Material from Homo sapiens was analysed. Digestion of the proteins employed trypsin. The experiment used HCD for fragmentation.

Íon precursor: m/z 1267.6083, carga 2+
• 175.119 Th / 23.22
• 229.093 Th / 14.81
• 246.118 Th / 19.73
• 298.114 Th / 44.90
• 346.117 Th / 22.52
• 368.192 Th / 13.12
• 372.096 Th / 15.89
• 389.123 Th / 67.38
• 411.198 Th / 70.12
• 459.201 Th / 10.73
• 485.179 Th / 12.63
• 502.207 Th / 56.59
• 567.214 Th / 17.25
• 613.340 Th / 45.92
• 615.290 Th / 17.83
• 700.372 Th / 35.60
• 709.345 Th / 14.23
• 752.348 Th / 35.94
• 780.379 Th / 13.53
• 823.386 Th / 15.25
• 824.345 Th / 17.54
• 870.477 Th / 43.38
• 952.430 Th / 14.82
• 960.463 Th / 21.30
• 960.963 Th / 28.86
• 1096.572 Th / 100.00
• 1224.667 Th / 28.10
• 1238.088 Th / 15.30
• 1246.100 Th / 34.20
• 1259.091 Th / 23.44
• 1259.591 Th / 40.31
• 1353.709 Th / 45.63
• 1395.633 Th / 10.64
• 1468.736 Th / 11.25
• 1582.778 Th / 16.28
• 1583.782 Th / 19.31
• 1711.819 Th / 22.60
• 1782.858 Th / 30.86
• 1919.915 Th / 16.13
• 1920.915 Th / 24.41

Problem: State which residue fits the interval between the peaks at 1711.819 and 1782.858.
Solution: The spacing of 71.039 matches alanine (A), whose residue mass is 71.037.

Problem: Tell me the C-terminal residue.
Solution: R, that is, arginine.

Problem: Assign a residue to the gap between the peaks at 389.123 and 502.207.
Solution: The two peaks differ by 113.084; this matches leucine or isoleucine (L/I), residue mass 113.084.

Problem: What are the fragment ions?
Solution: 175.119 y(1) +R, 613.340 y(5), 700.372 y(6) +S, 870.477 y(8) +GL, 1096.572 y(10) +PE, 1224.667 y(11) +K, 1353.709 y(12) +E, 1468.736 y(13) +D, 1582.778 y(14) +N, 1711.819 y(15) +E, 1782.858 y(16) +A, 1919.915 y(17) +H, 960.463 y(17)++, 229.093 b(2) +(carb)-GQ, 389.123 b(3) +C(cam), 502.207 b(4) +I, 615.290 b(5) +I, 752.348 b(6) +H, 823.386 b(7) +A, 952.430 b(8) +E, 372.096 b(3)-NH3, 485.179 b(4)-NH3, 1259.091 prec-NH3++, 960.963 y(17)++ 13C, 1259.591 prec-NH3++ 13C, 1583.782 y(14) 13C, 1920.915 y(17) 13C

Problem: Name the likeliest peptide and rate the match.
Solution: {"(carb)-GQC(cam)IIHAENDEKPEGLSPNLNR": "very strong"}

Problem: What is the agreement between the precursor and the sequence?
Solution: The calculated m/z is 1267.6063, so the error is +1.6 ppm.

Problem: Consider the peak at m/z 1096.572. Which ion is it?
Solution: You are looking at y(10) at m/z 1096.572, which corresponds to the last 10 residues (PEGLSPNLNR), charge 1+.

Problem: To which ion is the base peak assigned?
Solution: You are looking at y(10) at m/z 1096.572, which corresponds to the last 10 residues (PEGLSPNLNR), charge 1+.

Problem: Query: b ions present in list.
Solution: b2, b3, b4, b5, b6, b7 and b8.